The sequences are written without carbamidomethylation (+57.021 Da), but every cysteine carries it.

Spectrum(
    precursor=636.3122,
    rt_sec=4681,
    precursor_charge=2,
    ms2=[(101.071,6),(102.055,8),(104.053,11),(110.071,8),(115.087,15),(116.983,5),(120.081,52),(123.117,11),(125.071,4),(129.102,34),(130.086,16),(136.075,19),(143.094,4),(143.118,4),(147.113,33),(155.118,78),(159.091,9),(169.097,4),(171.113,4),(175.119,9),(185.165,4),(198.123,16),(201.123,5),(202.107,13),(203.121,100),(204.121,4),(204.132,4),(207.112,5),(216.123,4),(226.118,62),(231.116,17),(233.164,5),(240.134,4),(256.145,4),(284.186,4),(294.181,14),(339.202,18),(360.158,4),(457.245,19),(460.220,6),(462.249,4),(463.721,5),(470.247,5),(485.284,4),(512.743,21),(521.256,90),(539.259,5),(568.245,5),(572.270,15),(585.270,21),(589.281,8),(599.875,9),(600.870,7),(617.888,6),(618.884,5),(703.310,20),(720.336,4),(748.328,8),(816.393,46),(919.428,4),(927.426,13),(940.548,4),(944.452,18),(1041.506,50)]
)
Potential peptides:
- VMPQLMDYFK | almost certain, 99%
Modified residues: none
Molecular formula: C59H90N12O15S2
Calculated mass: 1270.6090 Da
Bonds covered: 8 of 9
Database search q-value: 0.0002
Species: Ectocarpus siliculosus
Precursor neutral mass: 1270.610 Da
Peak labels: 101.071 Q immonium, 104.053 M immonium, 120.081 F immonium, 129.102 y1-H2O, 130.086 y1-NH3, 136.075 Y immonium, 147.113 y1, 198.123 internal PQ-CO, 203.121 a2, 226.118 internal PQ, 231.116 b2, 294.181 y2, 339.202 internal PQL, 360.158 internal LMD, 457.245 y3, 463.721 y7-H2O 2+, 512.743 y8-NH3 2+, 521.256 y8 2+, 572.270 y4, 585.270 internal PQLMD, 703.310 y5, 748.328 internal PQLMDY, 816.393 y6, 927.426 y7-NH3, 944.452 y7, 1041.506 y8

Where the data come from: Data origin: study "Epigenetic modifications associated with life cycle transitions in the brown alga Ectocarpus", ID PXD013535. Taxon: Ectocarpus siliculosus. Conditions of this sample: strain: Ec32; material: histones from isolated nuclei; extract: acid-extracted histones, SDS-PAGE gel band, protease digest. Proteins were proteolysed with trypsin. Spectra were recorded on Q Exactive HF-X using HCD fragmentation.